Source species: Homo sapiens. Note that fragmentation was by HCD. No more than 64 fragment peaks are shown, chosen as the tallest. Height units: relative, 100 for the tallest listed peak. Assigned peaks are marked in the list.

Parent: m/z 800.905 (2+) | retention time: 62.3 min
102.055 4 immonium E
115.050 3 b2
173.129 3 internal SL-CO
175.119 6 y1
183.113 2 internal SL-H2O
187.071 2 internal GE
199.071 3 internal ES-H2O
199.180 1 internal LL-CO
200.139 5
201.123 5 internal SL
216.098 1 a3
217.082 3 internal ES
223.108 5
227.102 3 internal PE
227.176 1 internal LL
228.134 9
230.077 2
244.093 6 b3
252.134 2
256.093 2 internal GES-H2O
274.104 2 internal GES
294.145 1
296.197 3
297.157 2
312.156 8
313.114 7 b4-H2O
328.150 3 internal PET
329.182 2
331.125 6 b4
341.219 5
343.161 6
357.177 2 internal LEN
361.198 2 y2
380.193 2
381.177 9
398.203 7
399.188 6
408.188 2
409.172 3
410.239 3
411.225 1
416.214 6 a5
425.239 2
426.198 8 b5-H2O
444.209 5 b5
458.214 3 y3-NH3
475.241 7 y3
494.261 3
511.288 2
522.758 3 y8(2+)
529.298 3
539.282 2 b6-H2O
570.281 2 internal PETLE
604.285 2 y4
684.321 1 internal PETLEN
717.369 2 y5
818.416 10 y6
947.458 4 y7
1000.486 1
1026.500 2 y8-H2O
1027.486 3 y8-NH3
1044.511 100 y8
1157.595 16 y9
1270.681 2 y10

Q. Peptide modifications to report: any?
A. Negative.

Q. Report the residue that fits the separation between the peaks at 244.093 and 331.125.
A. Peak-to-peak difference 87.032; matches serine (S), residue mass 87.032.

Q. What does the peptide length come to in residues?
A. 14 residues long.

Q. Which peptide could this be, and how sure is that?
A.
#1 GGESLLPETLENWR - near certain

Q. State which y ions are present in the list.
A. y1, y2, y3, y4, y5, y6, y7, y8, y9 and y10.

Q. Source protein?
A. Acyl-coenzyme A synthetase ACSM2B, mitochondrial (ACSM2B, Q68CK6), residues 337 to 350.

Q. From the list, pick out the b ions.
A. b2, b3, b4 and b5.

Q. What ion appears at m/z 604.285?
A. It is y4 at m/z 604.285: the last 4 residues (ENWR), charge 1+.